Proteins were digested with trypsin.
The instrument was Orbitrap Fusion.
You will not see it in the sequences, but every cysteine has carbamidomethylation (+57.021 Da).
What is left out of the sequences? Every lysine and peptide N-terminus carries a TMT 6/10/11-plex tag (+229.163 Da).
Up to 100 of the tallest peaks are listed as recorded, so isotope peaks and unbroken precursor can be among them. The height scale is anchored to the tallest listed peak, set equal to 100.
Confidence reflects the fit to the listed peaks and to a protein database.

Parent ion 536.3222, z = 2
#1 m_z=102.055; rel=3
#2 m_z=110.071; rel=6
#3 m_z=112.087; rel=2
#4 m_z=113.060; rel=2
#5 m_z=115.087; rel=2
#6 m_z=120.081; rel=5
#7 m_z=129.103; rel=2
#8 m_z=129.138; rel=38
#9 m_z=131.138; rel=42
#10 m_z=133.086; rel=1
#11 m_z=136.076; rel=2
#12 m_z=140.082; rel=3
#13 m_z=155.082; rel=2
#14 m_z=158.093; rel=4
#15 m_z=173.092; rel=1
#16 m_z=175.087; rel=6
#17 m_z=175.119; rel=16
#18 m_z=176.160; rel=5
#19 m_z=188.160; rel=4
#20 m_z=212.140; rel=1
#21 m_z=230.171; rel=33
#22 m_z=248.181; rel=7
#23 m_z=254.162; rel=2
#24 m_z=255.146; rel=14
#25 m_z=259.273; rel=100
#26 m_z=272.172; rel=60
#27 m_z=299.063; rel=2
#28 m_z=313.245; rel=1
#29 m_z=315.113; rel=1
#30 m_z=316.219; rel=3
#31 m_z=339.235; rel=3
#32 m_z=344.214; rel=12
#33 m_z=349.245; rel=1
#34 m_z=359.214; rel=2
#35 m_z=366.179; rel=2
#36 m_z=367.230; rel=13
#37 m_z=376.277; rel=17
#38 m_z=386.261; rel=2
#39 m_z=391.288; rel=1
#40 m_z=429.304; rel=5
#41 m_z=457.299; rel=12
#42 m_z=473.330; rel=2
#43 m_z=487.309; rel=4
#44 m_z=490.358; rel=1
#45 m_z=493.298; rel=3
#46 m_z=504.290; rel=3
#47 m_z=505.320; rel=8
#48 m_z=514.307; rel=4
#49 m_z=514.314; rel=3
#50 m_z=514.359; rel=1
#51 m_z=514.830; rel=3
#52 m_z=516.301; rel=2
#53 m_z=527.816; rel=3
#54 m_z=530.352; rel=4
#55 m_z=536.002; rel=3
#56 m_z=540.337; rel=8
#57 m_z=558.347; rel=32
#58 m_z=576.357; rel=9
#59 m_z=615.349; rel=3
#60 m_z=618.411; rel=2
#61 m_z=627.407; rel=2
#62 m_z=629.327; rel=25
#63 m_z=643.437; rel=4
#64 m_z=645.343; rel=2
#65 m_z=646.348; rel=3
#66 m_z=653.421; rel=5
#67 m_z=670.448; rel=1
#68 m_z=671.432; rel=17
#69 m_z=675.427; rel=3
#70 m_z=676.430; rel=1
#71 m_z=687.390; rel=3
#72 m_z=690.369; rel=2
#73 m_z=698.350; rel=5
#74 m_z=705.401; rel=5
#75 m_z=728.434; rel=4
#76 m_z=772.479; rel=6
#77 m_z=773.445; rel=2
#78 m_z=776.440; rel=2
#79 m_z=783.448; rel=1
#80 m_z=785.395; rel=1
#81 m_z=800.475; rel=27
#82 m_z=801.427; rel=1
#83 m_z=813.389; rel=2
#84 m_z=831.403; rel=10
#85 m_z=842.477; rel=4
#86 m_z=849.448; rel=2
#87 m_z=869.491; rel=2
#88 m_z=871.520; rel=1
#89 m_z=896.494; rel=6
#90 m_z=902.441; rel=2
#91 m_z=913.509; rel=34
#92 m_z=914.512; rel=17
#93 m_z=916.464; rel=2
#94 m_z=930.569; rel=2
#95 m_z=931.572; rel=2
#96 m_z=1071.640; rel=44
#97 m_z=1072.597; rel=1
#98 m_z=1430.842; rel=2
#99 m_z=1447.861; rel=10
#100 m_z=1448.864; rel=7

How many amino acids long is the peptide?
Number of residues: 7.

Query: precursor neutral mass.
The m/z less the proton mass (1.00728), all multiplied by 2, is 1070.630 Da.

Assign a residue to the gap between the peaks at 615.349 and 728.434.
They sit 113.085 apart, and that matches leucine or isoleucine (L/I) (residue mass 113.084).

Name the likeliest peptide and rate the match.
1) NLTIEPR, 99%

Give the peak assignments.
y2 at 272.172, prec at 1071.640, reporter at 131.138, reporter at 129.138, tag ion at 230.171, b3 at 558.347, b5 at 800.475, b4 at 671.432, y1 at 175.119, y2-NH3 at 255.146, b2 at 457.299, b1 at 344.214, b3-H2O at 540.337, a5 at 772.479, b4-H2O at 653.421, a2 at 429.304, a4 at 643.437, y1-NH3 at 158.093, y6 at 728.434, a3 at 530.352, immonium E at 102.055, y5 at 615.349, a1 at 316.219, prec-NH3 2+ at 527.816, y2-H2O at 254.162, immonium R-NH3 at 112.087, b5-NH3 at 783.448

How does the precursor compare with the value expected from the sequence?
The m/z should be 536.3216 in theory, so the error is +1.1 ppm.